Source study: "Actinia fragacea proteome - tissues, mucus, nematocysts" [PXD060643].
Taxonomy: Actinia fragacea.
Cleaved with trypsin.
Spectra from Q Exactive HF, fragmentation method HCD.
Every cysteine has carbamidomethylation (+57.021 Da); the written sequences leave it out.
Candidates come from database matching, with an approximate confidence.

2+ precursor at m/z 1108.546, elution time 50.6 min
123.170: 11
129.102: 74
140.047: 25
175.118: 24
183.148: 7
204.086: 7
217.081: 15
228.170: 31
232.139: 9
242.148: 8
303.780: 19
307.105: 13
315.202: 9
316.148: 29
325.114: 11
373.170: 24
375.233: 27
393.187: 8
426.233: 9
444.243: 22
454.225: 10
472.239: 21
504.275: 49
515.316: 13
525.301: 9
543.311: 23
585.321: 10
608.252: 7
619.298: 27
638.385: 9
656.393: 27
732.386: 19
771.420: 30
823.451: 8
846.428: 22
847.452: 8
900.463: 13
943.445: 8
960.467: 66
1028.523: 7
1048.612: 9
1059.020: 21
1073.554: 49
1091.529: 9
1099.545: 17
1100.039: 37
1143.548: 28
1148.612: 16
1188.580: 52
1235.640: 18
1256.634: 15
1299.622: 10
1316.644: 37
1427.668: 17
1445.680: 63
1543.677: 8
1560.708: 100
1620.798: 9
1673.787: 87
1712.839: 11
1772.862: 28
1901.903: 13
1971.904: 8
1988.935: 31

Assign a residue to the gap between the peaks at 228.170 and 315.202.
Subtraction gives 87.032, which matches the residue mass of serine (S) (87.032).

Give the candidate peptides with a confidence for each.
VKSEVLDEQDINNLDESLR
Confidence in the match: 90%

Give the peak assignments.
y1	175.118
internal SE	217.081
b2	228.170
b3	315.202
internal SEV	316.148
y3	375.233
b4-H2O	426.233
b4	444.243
y4	504.275
a5	515.316
b5-H2O	525.301
b5	543.311
y5	619.298
b6-H2O	638.385
b6	656.393
y6	732.386
b7	771.420
y7	846.428
b8	900.463
y8-NH3	943.445
y8	960.467
b9	1028.523
y18++	1059.020
y9	1073.554
precursor-H2O++	1099.545
precursor-NH3++	1100.039
b10	1143.548
y10	1188.580
b11	1256.634
y11-NH3	1299.622
y11	1316.644
y12-H2O	1427.668
y12	1445.680
y13-NH3	1543.677
y13	1560.708
y14	1673.787
b15	1712.839
y15	1772.862
y16	1901.903
y17-NH3	1971.904
y17	1988.935

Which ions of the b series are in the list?
b2, b3, b4, b5, b6, b7, b8, b9, b10, b11 and b15.

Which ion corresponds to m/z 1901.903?
m/z 1901.903 is identified as y16, representing the last 16 residues (EVLDEQDINNLDESLR), charge 1+.

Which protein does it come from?
Gelsolin-like protein 1 (LOC116300251, A0A6P8IEX9, Actinia tenebrosa), residues 236 to 254.

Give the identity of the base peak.
That peak, m/z 1560.708, is y13: the last 13 residues (DEQDINNLDESLR), charge 1+.